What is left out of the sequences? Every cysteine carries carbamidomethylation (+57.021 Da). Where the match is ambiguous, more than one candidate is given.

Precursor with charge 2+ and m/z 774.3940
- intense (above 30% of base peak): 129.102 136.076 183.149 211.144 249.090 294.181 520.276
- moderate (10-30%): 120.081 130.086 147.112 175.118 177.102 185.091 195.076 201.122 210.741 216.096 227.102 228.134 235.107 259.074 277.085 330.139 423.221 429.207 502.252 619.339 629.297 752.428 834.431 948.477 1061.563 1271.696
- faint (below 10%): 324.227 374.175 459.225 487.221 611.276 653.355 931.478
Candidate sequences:
- M[+15.9949]EPIINSQVPEFK (prob. 0.99)
Modified residues: oxidation on M1
Calculated monoisotopic mass: 1546.7701 Da
Error: +2.1 ppm
Share of listed intensity explained: 77%
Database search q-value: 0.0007
Neutral mass: 1546.773 Da
Peaks accounted for: immonium F at 120.081; y1-H2O at 129.102; y1-NH3 at 130.086; y1 at 147.112; internal PI-CO at 183.149; internal PI at 211.144; internal SQ at 216.096; internal EP at 227.102; internal IN at 228.134; a2 at 249.090; b2-H2O at 259.074; b2 at 277.085; y2 at 294.181; internal PII at 324.227; internal NSQ at 330.139; internal PEF at 374.175; y3 at 423.221; internal NSQV at 429.207; a4 at 459.225; b4 at 487.221; y4 at 520.276; y5 at 619.339; internal PIINSQ at 653.355; y7 at 834.431; y8 at 948.477; y9 at 1061.563; y11 at 1271.696

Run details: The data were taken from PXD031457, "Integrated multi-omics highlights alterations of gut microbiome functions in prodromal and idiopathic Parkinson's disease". Recorded for this sample: organism: human gut metagenome; material: feces. Proteolytic enzyme: trypsin. Instrument used: Q Exactive HF.